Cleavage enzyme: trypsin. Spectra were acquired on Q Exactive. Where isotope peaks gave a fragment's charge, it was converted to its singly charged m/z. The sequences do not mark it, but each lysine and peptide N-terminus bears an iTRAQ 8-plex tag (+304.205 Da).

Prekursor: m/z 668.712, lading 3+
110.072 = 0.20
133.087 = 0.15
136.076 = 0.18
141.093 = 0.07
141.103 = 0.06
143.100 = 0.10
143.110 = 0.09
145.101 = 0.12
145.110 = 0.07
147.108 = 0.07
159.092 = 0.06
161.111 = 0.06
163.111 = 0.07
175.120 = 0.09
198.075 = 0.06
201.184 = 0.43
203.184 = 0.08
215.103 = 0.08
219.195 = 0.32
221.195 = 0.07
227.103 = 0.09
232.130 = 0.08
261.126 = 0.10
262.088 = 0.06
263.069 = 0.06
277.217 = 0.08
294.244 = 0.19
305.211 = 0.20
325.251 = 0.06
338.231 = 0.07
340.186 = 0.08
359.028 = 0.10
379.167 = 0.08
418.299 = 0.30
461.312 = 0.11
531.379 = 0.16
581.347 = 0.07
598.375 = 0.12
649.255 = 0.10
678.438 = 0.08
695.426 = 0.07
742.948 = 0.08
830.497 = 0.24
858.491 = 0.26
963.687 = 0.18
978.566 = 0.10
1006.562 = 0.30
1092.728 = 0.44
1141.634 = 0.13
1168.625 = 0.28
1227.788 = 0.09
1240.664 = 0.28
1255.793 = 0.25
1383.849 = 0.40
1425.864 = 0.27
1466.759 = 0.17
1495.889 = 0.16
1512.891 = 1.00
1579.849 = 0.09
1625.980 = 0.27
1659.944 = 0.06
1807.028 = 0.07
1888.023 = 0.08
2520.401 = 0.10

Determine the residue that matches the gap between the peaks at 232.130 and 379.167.
The step is 147.037; methionine (M) with oxidation has residue mass 147.035 and matches it.

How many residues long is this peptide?
11 residues long.

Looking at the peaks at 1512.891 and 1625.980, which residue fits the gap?
The difference is 113.089, which corresponds to leucine or isoleucine (L/I), residue mass 113.084.

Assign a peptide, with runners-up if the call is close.
LLKEYQELM[Oxidation]NV
Match probability: 99%

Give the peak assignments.
232.130 [y2+]; 379.167 [y3+]; 418.299 [b1+]; 531.379 [b2+]; 963.687 [b3+]; 1092.728 [b4+]; 1255.793 [b5+]; 1383.849 [b6+]; 1512.891 [b7+]; 1625.980 [b8+]; 215.103 [y2-NH3+]; 136.076 [Imm-Y]; 305.211 [whole tag]

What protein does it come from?
Keratin, type II cytoskeletal 6A (KRT6A, P02538), residues 444 to 454 (other genes whose proteins hold it: 2).

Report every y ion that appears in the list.
y2 and y3.